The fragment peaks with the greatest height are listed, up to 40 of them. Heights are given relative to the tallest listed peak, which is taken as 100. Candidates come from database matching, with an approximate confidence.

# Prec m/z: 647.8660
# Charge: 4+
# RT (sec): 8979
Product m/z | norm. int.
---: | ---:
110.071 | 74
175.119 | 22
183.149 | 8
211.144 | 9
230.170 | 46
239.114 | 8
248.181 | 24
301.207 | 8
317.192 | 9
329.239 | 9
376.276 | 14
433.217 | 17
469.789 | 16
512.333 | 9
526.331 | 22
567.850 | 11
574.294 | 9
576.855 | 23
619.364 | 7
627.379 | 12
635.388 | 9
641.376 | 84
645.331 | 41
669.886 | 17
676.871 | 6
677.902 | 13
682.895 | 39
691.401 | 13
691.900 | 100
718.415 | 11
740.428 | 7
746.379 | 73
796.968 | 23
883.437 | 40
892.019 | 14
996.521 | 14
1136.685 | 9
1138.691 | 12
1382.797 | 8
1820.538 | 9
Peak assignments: 175.119 (y1), 574.294 (y5), 645.331 (y6), 746.379 (y7), 883.437 (y8), 996.521 (y9), 469.789 (b4++), 526.331 (b5++), 576.855 (b6++), 641.376 (b7++), 1382.797 (b8), 691.900 (b8++), 740.428 (b9++), 796.968 (b10++), 433.217 (y8-H2O++), 567.850 (b6-H2O++), 682.895 (b8-H2O++), 183.149 (int PL-CO), 211.144 (int PL), 239.114 (int HT), 110.071 (imm H), 230.170 (intact tag)
Shortlist:
1) (tmt)-SK(tmt)YTLTETPLLHTAQEAAR	firm, 99%
PTMs: a TMT 6/10/11-plex tag on the N-terminus and a TMT 6/10/11-plex tag on K2; Chemical formula: C109[13C]8H192N28[15N]2O35; Mass error: -1.0 ppm; Explained intensity: 77%; Bond coverage: 12 of 18; Order taken from the database: S1-T4, Q15-A18

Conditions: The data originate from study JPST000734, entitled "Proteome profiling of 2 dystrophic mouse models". Organism of origin: Mus musculus. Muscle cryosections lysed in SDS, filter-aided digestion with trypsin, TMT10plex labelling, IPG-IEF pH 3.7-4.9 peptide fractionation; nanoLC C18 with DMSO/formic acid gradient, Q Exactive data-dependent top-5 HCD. Experimental condition: strain: C57BL/6 background; material: tibialis anterior muscle; health: mixed: healthy and Duchenne muscular dystrophy models; time: 16 weeks of age; multiplexed genotypes: wild type, mdx, mdx52 (3 mice each). Digestion of the proteins employed trypsin. The mass spectrometer used was Q Exactive, with HCD as the fragmentation method.